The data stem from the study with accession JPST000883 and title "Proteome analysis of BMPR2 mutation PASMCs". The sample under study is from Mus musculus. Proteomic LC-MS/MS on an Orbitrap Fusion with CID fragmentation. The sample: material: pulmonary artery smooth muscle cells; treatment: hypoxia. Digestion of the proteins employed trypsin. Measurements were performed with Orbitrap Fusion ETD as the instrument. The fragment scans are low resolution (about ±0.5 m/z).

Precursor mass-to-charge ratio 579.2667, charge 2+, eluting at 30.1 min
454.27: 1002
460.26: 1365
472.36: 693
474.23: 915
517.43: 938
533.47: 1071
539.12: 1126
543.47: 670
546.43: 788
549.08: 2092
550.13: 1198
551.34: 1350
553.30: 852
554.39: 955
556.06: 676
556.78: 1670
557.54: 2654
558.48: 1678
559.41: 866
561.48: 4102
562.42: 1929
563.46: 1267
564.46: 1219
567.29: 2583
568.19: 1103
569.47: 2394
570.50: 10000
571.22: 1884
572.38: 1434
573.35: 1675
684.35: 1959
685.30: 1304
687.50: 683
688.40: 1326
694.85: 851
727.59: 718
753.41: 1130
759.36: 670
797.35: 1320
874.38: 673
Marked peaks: 684.35 y5, 797.35 y6, 474.23 b5, 570.50 prec-H2O++
Best hit: SSGELTTC(+57.02)FR, probability 60% / other, probability 40%
Measured neutral mass: 1156.519 Da